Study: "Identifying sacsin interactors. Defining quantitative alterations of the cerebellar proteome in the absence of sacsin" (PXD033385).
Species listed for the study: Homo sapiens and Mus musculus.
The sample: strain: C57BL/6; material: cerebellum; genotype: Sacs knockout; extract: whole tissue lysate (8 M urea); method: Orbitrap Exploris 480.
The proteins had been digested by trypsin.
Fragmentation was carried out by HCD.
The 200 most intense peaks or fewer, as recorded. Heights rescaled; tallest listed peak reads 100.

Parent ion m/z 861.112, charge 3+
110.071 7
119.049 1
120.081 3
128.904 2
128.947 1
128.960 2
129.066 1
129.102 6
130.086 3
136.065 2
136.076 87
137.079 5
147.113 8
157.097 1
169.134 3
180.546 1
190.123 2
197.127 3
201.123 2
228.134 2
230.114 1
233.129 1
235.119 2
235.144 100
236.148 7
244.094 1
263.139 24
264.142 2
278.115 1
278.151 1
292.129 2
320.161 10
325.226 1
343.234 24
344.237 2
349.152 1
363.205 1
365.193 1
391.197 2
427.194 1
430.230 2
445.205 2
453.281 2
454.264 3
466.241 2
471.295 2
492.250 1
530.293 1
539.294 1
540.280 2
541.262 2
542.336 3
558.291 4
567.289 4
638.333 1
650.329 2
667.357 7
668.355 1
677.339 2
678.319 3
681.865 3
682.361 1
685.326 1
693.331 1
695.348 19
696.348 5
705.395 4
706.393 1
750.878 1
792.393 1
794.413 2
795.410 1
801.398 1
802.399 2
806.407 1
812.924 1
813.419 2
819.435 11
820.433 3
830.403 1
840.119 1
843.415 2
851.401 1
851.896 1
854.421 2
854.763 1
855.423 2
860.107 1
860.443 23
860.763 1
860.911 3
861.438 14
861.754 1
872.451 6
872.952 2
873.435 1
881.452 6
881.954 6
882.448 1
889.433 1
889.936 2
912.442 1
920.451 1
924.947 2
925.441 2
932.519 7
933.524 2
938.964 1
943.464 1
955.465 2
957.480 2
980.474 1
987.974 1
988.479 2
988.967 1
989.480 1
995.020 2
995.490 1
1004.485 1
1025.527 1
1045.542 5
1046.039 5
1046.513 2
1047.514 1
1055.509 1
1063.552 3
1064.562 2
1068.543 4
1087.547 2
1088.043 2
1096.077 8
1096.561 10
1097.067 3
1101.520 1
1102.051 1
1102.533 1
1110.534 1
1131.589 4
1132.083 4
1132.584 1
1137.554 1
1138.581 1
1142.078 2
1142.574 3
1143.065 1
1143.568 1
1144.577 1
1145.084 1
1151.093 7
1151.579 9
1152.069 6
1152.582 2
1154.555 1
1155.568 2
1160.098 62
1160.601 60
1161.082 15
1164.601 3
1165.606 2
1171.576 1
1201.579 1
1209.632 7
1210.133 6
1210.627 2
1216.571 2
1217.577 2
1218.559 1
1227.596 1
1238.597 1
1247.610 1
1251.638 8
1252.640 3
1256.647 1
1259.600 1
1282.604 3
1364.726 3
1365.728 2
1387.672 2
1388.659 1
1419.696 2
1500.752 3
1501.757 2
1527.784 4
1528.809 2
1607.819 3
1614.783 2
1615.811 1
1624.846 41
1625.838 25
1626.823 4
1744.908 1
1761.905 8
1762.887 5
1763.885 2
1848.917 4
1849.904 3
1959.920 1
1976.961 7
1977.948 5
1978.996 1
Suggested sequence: YVGATTNIHPYLSTMINYAQPVK
P(correct): 99%
Next best: none close
PTMs: none
Explained intensity: 71%
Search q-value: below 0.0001
Neutral mass: 2580.314 Da
Residues whose order the peaks leave open: N7-I8, P21-V22
Identified fragments: H immonium at 110.071 | int. GA at 129.066 | y1-H2O at 129.102 | y1-NH3 at 130.086 | Y immonium at 136.076 | Y immonium isotope at 137.079 | y1 at 147.113 | int. VG at 157.097 | int. PV-CO at 169.134 | int. PV at 197.127 | int. LS at 201.123 | int. NI at 228.134 | int. GAT at 230.114 | int. HP at 235.119 | a2 at 235.144 | a2 isotope at 236.148 | b2 at 263.139 | b2 isotope at 264.142 | int. NY at 278.115 | b3 at 320.161 | y3-H2O at 325.226 | y3 at 343.234 | y3 isotope at 344.237 | int. NYA at 349.152 | a4 at 363.205 | int. NIH at 365.193 | b4 at 391.197 | int. TTNI at 430.230 | y4-H2O at 453.281 | y4-NH3 at 454.264 | int. TNIH at 466.241 | y4 at 471.295 | b5 at 492.250 | y5 at 542.336 | int. PYLSTM at 693.331 | y6 at 705.395 | y6 isotope at 706.393 | b14-H2O^2 at 750.878 | b8-H2O at 802.399 | y14^2 at 812.924 | y7 at 819.435 | y7 isotope at 820.433 | prec-NH3^3 at 855.423 | y15-H2O^2 at 872.451 | y15-H2O^2 isotope at 872.952 | b16-NH3^2 at 873.435 | y15^2 at 881.452 | y15^2 isotope at 881.954 | y15^2 2nd isotope at 882.448 | y8 at 932.519 | y8 isotope at 933.524 | b17^2 at 938.964 | b9 at 957.480 | y17^2 at 995.020 | y18^2 at 1045.542 | y18^2 isotope at 1046.039 | y9 at 1063.552 | y9 isotope at 1064.562 | y19-NH3^2 at 1087.547 | y19-NH3^2 isotope at 1088.043 | y19^2 at 1096.077 | y20^2 at 1131.589 | y20^2 isotope at 1132.083 | y20^2 2nd isotope at 1132.584 | y21-H2O^2 at 1151.093 | y21-NH3^2 at 1151.579 | y21^2 at 1160.098 | y21^2 isotope at 1160.601 | y10 at 1164.601 | y10 isotope at 1165.606 | y22^2 at 1209.632 | y22^2 isotope at 1210.133 | y22^2 2nd isotope at 1210.627 | y11 at 1251.638 | y11 isotope at 1252.640 | y12 at 1364.726 | y12 isotope at 1365.728 | b14-H2O at 1500.752 | b14-H2O isotope at 1501.757 | y13 at 1527.784 | y14-NH3 at 1607.819 | y14 at 1624.846 | y14 isotope at 1625.838 | y15 at 1761.905 | b16 at 1762.887 | b16 isotope at 1763.885